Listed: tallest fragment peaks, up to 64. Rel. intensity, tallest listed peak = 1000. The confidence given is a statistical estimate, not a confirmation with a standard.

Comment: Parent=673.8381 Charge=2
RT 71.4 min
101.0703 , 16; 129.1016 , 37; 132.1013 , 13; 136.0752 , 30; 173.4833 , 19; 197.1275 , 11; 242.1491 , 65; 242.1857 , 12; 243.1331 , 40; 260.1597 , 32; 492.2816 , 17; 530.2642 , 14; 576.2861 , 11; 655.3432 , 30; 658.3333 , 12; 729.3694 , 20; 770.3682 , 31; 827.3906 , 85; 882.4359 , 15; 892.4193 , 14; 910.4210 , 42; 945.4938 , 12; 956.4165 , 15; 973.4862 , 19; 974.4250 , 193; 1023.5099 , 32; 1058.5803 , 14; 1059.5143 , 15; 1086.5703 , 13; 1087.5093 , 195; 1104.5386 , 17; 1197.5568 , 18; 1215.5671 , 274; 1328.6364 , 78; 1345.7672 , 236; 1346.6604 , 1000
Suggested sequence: KLSYYDGM(+15.99)IQL
Confidence in the match: secure
PTMs: oxidation on M8
Chemical formula: C61H95N13O19S
Calculated monoisotopic mass: 1345.6588 Da
Precursor error: +2.1 ppm
Cleavages seen: 8 of 10
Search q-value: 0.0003
Protein match: Cation-independent mannose-6-phosphate receptor (IGF2R, P11717)
Species: Homo sapiens
Precursor neutral mass: 1345.662 Da
Ions assigned:
y1 132.1013
y2 260.1597
b2 242.1857
b4 492.2816
b5 655.3432
b6 770.3682
b7 827.3906
b8 974.4250
b9 1087.5093
b10 1215.5671
y2-H2O 242.1491
y2-NH3 243.1331
b8-CH4SO 910.4210
b8-H2O 956.4165
b9-CH4SO 1023.5099
b10-H2O 1197.5568
a9 1059.5143
prec 1346.6604
imm(Q) 101.0703
imm(Y) 136.0752

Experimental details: The biological material was derived from Homo sapiens. The experiment did not involve protease digestion of the sample. Acquired on Orbitrap Fusion.